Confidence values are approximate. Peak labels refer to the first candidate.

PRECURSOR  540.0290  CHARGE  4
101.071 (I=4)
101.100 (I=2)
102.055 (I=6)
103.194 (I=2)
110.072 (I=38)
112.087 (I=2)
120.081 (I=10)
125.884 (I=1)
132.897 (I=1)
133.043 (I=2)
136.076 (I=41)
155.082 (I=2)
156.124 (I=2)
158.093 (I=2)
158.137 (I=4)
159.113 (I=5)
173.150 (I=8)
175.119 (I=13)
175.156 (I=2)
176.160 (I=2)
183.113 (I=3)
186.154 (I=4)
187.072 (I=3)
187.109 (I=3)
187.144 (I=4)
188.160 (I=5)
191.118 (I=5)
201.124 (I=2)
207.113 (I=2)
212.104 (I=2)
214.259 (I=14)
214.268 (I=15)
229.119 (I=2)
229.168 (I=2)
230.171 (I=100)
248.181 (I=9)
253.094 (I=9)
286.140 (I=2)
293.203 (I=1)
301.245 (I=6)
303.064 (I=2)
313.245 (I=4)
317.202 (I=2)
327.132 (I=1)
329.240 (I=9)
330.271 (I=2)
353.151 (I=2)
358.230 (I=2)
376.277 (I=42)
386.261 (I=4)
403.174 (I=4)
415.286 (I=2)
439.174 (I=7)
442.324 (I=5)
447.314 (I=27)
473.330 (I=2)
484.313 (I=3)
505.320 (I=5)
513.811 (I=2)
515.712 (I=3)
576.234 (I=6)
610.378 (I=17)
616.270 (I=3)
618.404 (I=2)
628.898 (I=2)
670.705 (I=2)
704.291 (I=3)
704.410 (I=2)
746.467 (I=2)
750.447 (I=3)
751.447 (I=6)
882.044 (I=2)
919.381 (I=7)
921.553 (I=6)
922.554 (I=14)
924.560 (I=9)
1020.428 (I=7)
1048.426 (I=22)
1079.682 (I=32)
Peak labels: {"tag ion": 230.17, "y1": 376.28, "imm(Y)": 136.08, "imm(H)": 110.07, "y2": 447.31, "b9": 1048.43, "y3": 610.38, "b2": 253.09, "b8": 919.38, "b3": 439.17, "a9": 1020.43, "b4": 576.23, "imm(E)": 102.06, "b6²⁺": 403.17, "imm(Q)": 101.07, "b9-H2O²⁺": 515.71, "b5": 704.29, "int. GEV": 286.14}
Possible peptides:
- HDWHQTGGEVTISVYAK[+229.1629] - 99%
Mods: a TMT 6/10/11-plex tag on K17 | Precursor error: +0.7 ppm | Cleavages seen: 10 of 16 | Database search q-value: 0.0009 | Source protein: Cysteine and histidine-rich domain-containing protein 1 (CHORDC1, Q9UHD1) | Protein's organism: Homo sapiens

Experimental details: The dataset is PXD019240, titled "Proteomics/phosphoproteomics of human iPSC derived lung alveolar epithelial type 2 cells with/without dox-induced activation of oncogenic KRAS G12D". Taxonomy: Homo sapiens. For digestion, trypsin was used. For these measurements the instrument was Q Exactive HF-X. Peaks come from MaxQuant's processed lists, in which most multiply charged fragments are given as 1+.